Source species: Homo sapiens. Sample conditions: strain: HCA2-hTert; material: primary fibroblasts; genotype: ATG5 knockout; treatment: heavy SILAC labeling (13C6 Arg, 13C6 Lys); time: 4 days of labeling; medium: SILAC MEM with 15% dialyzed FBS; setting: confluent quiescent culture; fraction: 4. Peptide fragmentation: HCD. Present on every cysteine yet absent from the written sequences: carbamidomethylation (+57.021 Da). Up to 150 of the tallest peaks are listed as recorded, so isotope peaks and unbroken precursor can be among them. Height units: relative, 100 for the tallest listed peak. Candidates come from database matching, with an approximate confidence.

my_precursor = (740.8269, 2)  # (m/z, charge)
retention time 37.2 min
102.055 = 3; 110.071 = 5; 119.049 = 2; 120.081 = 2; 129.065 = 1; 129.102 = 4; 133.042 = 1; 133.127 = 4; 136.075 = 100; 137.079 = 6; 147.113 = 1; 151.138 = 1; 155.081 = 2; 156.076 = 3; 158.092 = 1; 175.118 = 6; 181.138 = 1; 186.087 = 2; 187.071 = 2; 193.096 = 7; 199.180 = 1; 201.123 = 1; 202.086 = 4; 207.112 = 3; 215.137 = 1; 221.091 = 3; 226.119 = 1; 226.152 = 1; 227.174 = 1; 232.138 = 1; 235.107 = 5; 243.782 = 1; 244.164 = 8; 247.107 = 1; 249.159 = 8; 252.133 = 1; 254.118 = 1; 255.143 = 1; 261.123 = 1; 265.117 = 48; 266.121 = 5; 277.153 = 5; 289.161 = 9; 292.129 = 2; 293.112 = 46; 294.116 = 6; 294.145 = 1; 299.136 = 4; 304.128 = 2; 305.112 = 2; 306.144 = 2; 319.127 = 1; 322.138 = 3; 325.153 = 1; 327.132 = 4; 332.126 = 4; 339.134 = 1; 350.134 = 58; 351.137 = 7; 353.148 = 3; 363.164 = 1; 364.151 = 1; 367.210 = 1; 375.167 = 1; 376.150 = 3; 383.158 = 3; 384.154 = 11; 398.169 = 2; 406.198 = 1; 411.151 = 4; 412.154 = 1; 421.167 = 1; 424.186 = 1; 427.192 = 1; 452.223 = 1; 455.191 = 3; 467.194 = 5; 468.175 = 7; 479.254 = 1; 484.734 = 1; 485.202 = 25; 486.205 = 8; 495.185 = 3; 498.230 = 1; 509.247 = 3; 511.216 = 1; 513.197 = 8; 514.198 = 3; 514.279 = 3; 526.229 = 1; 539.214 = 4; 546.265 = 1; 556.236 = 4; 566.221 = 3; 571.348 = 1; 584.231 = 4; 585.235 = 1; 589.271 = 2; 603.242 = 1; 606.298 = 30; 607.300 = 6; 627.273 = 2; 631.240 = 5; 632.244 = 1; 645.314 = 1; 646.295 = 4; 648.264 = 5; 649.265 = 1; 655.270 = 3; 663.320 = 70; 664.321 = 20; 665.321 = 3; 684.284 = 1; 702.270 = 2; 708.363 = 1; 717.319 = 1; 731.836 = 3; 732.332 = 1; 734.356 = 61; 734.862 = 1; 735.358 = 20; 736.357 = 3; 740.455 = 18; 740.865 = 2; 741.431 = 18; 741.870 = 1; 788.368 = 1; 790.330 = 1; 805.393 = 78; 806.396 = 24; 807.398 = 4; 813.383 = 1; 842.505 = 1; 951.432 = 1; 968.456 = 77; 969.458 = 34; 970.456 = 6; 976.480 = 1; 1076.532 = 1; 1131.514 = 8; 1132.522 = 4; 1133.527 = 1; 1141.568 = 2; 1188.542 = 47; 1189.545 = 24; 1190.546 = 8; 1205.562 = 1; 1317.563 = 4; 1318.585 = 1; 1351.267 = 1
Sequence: YEGYYAAGPGYGGR
Reliability: firm
Mods: none
Formula: C68H89N17O21
Theoretical neutral mass: 1479.6419 Da
Error: -1.8 ppm
Source protein: Lipoma-preferred partner (LPP, Q93052)
Protein positions: 297-310
Organism: Homo sapiens
Observed mass: 1479.639 Da
Order not shown by the fragments: Y1-E2
Labelled peaks: 102.055 imm E | 129.065 internal AG | 136.075 imm Y | 137.079 imm Y 13C | 155.081 internal GP | 158.092 y1-NH3+ | 175.118 y1+ | 187.071 internal EG | 193.096 internal GY-CO | 207.112 internal YA-CO | 221.091 internal GY | 226.119 internal AGP | 232.138 y2+ | 235.107 internal YA | 265.117 a2+ | 266.121 a2+ 13C | 289.161 y3+ | 293.112 b2+ | 294.116 b2+ 13C | 299.136 internal YY-CO | 306.144 internal YAA | 322.138 a3+ | 327.132 internal YY | 332.126 b3-H2O+ | 350.134 b3+ | 351.137 b3+ 13C | 363.164 internal YAAG | 375.167 internal GPGY | 384.154 internal GYY | 398.169 internal YYA | 452.223 y4+ | 455.191 internal GYYA | 484.734 y10++ | 485.202 a4+ | 486.205 a4+ 13C | 495.185 b4-H2O+ | 509.247 y5+ | 513.197 b4+ | 514.198 b4+ 13C | 589.271 y6-NH3+ | 606.298 y6+ | 607.300 y6+ 13C | 646.295 y7-NH3+ | 663.320 y7+ | 664.321 y7+ 13C | 665.321 y7+ 13C2 | 734.356 y8+ | 735.358 y8+ 13C | 736.357 y8+ 13C2 | 788.368 y9-NH3+ | 805.393 y9+ | 806.396 y9+ 13C | 807.398 y9+ 13C2 | 951.432 y10-NH3+ | 968.456 y10+ | 969.458 y10+ 13C | 970.456 y10+ 13C2 | 1131.514 y11+ | 1132.522 y11+ 13C | 1133.527 y11+ 13C2 | 1188.542 y12+ | 1189.545 y12+ 13C | 1190.546 y12+ 13C2